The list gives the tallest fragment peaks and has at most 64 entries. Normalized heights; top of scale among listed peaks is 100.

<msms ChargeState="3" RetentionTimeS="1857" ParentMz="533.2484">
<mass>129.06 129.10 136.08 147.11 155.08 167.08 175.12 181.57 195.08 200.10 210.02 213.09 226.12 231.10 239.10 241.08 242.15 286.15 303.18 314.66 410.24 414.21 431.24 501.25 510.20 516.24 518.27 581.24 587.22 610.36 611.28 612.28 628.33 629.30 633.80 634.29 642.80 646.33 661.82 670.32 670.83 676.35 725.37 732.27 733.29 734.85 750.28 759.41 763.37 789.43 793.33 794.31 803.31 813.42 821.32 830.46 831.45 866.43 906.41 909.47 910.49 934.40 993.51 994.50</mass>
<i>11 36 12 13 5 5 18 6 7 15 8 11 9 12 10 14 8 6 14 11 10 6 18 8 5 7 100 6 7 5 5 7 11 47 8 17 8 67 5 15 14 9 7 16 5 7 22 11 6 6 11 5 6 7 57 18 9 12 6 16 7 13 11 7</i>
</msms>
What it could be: {"EECDKYALQSQQR": "very strong, 99%"}
Modified residues: none
Elemental formula: C65H104N20O25S
Theoretical neutral mass: 1596.7202 Da
Mass error: +2.0 ppm
Intensity explained: 58%
Backbone bonds with an ion: 10 of 12
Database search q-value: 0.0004
Source protein: 3-ketoacyl-CoA thiolase, mitochondrial (ACAA2, P42765)
Peak annotations: y1 at 175.12, y2 at 303.18, y3 at 431.24, y4 at 518.27, y5 at 646.33, y6 at 759.41, y7 at 830.46, y8 at 993.51, y11²⁺ at 670.32, y12²⁺ at 734.85, y2-NH3 at 286.15, y3-NH3 at 414.21, y4-NH3 at 501.25, y5-NH3 at 629.30, y5-H2O²⁺ at 314.66, y7-NH3 at 813.42, y11-NH3²⁺ at 661.82, b2-H2O at 241.08, b6-H2O at 750.28, b7-H2O at 821.32, b8-H2O at 934.40, a2 at 231.10, internal-LQ at 242.15, internal-CDKY at 510.20, Y immonium at 136.08

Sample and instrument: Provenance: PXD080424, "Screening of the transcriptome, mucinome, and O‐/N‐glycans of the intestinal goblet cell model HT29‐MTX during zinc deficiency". Biological source: Homo sapiens. Proteins were proteolysed with trypsin. Acquisition details: instrument Orbitrap Eclipse, fragmentation HCD.